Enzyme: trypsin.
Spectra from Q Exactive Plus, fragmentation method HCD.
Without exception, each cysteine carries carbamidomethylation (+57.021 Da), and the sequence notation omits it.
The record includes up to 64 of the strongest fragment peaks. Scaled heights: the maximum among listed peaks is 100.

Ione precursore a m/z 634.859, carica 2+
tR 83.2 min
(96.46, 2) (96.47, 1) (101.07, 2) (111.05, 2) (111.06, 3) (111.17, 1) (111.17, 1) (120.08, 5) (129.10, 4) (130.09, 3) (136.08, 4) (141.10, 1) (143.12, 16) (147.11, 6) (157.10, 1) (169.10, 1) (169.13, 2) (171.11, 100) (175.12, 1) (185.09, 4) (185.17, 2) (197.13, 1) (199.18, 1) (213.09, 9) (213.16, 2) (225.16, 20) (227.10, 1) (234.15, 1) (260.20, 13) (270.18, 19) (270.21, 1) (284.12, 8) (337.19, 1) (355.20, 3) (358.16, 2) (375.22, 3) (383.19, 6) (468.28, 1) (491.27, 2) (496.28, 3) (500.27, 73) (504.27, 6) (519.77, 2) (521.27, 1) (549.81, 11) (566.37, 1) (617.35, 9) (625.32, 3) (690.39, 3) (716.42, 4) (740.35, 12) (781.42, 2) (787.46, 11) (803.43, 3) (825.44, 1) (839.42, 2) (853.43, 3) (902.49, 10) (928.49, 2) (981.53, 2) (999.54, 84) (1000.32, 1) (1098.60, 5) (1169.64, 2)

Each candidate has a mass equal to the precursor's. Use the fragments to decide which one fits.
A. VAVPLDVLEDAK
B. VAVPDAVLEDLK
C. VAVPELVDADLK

Answer: B (VAVPDAVLEDLK).

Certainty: 99%
Peak labels: 147.11 -> y1; 260.20 -> y2; 375.22 -> y3; 504.27 -> y4; 617.35 -> y5; 716.42 -> y6; 787.46 -> y7; 902.49 -> y8; 999.54 -> y9; 500.27 -> y9++; 1098.60 -> y10; 549.81 -> y10++; 1169.64 -> y11; 171.11 -> b2; 270.18 -> b3; 129.10 -> y1-H2O; 130.09 -> y1-NH3; 981.53 -> y9-H2O; 491.27 -> y9-H2O++; 143.12 -> a2; 169.13 -> int VP-CO; 185.09 -> int PD-CO; 185.17 -> int VL-CO; 197.13 -> int VP; 213.09 -> int PD; 213.16 -> int VL; 284.12 -> int PDA; 358.16 -> int LED; 383.19 -> int AVPD; 496.28 -> int PDAVL; 625.32 -> int PDAVLE